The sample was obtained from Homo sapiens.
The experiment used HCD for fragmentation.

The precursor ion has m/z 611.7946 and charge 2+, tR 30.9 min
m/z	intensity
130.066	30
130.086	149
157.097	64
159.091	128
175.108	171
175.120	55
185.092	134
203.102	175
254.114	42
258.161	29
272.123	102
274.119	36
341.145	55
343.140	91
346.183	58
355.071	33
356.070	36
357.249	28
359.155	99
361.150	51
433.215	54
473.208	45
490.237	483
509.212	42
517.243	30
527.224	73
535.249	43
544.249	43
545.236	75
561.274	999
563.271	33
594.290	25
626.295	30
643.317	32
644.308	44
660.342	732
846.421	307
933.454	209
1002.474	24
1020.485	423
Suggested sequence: TTSSWVAGSGNR
Match confidence: high, 99%
PTMs: none; Formula: C50H79N17O19; Monoisotopic mass: 1221.5738 Da; Error: +0.7 ppm; Bond coverage: 9 of 11; Protein's organism: Homo sapiens; Neutral mass: 1221.575 Da; Residues the ladder does not order: G10-N11
Annotation: 175.120: y1, 346.183: y3, 433.215: y4, 490.237: y5, 561.274: y6, 660.342: y7, 846.421: y8, 933.454: y9, 1020.485: y10, 203.102: b2, 473.208: y5-NH3, 544.249: y6-NH3, 643.317: y7-NH3, 1002.474: y10-H2O, 185.092: b2-H2O, 272.123: b3-H2O, 359.155: b4-H2O, 545.236: b5-H2O, 644.308: b6-H2O, 175.108: a2, 274.119: int. SW, 343.140: int. SSW-H2O, 361.150: int. SSW, 159.091: W immonium